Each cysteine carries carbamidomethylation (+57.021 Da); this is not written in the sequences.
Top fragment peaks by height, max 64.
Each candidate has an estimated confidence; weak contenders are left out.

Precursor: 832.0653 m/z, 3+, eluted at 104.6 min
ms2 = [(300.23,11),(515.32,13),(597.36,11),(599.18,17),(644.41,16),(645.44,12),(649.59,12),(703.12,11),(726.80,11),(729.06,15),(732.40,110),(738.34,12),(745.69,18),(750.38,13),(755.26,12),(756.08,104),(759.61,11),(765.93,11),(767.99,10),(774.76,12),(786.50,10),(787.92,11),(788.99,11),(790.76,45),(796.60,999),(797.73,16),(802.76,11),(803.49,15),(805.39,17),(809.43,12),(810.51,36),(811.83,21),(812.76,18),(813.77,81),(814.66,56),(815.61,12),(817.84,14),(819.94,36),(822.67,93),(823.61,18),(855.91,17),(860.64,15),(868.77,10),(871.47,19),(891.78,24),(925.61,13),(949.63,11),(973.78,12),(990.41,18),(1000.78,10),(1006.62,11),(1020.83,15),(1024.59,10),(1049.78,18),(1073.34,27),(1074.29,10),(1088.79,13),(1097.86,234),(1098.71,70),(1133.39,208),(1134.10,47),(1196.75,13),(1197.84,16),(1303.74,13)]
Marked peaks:
m/z 891.78: y_16^2+
m/z 1097.86: y_20^2+
m/z 732.40: y_20^3+
m/z 1133.39: y_21^2+ +A
m/z 811.83: b_15^2+
Proposed peptides:
* VEAPSLDVHM[Oxidation]DSPDINIEGPDVK with an M+1 precursor, probability 0.45
* VEAPSLDVHM[Oxidation]DSPDIN[Deamidated]IEGPDVK, probability 0.15

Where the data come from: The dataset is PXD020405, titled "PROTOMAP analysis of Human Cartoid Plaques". This one is from Homo sapiens. Sample details: material: carotid atherosclerotic plaque tissue; clinical group: carotid atherosclerosis; method: SDS-PAGE in-gel tryptic digest, label-free LC-MS/MS; fraction: gel band 5. Digestion was done with trypsin. Method used for fragmentation: CID. Fragment masses are of low resolution, good to about 0.5 m/z.